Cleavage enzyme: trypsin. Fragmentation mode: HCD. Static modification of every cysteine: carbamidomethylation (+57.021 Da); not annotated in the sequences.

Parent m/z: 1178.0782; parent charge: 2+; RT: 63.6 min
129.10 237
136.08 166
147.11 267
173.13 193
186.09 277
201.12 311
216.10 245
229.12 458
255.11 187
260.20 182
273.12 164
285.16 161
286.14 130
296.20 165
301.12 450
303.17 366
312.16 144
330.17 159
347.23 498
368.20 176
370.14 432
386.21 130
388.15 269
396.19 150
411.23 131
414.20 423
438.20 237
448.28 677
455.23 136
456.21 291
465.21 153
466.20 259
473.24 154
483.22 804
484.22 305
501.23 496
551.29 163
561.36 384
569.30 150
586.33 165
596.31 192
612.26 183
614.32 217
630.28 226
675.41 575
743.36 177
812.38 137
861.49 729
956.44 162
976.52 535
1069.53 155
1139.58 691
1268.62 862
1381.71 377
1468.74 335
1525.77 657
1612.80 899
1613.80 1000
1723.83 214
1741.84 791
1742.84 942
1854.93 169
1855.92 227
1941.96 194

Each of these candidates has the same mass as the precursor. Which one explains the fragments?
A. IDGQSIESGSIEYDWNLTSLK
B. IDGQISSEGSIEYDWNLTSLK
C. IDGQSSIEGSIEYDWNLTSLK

Answer: A
Count the b and y ions that match: 23 for A, 19 for B and 19 for C.

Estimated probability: 99%
Matched peaks: 129.10 = y1-18; 136.08 = imm(Y); 147.11 = y1; 186.09 = internal-GQ; 201.12 = a2; 216.10 = internal-QS; 229.12 = b2; 255.11 = internal-GQS-18; 260.20 = y2; 273.12 = internal-GQS; 286.14 = b3; 301.12 = internal-DGQ; 312.16 = internal-SIE-18; 330.17 = internal-SIE; 347.23 = y3; 386.21 = a4; 388.15 = internal-DGQS; 396.19 = b4-18; 414.20 = b4; 448.28 = y4; 473.24 = a5; 483.22 = b5-18; 501.23 = b5; 561.36 = y5; 586.33 = a6; 596.31 = b6-18; 614.32 = b6; 675.41 = y6; 743.36 = b7; 812.38 = b8-18; 861.49 = y7; 956.44 = b10-18; 976.52 = y8; 1069.53 = b11-18; 1139.58 = y9; 1268.62 = y10; 1381.71 = y11; 1468.74 = y12; 1525.77 = y13; 1612.80 = y14; 1613.80 = y14 13C; 1723.83 = y15-18; 1741.84 = y15; 1742.84 = y15 13C; 1854.93 = y16; 1941.96 = y17